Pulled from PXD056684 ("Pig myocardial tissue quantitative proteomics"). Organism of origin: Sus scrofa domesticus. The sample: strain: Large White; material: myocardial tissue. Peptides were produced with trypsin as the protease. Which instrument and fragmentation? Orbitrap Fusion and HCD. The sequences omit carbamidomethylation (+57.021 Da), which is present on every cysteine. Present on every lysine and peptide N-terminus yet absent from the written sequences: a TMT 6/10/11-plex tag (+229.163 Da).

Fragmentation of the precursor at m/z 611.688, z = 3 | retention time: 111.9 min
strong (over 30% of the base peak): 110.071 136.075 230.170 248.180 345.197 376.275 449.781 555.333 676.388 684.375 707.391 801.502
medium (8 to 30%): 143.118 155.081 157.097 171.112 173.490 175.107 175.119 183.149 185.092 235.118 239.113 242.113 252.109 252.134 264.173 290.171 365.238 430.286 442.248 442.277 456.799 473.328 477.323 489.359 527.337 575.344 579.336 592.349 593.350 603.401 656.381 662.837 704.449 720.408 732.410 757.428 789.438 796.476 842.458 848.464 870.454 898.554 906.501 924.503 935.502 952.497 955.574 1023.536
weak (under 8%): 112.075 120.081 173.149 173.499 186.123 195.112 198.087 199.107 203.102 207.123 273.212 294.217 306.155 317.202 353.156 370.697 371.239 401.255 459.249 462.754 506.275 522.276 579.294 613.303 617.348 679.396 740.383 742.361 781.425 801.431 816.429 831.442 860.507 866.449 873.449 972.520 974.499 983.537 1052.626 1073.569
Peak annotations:
230.170: whole tag
252.134: internal PPG
317.202: a1
345.197: b1
376.275: y1
401.255: y5(2+)
442.248: b2
449.781: y6(2+)
489.359: y2
527.337: a3
555.333: b3
575.344: y9(2+)
603.401: y3
656.381: a4
684.375: b4
704.449: y4
781.425: b5
801.502: y5
898.554: y6
935.502: b7
955.574: y7
1052.626: y8
Top hit: DPIEPPGPPTNLK (confident)
Modifications: only the fixed ones
Elemental formula: C78[13C]8H139N17[15N]2O24
Calculated monoisotopic mass: 1832.0449 Da
Matched intensity: 39%
Backbone bonds with an ion: 12 of 12
Neutral mass: 1832.042 Da
Order taken from the database: none
Probable second peptide in the scan: SLYNYIQQDTK/3 at m/z 611.00, with b2 430.286, y2 477.323, y3 592.349, b3 593.350, b4 707.391, y4 720.408, y5 848.464, b5 870.454, b6 983.537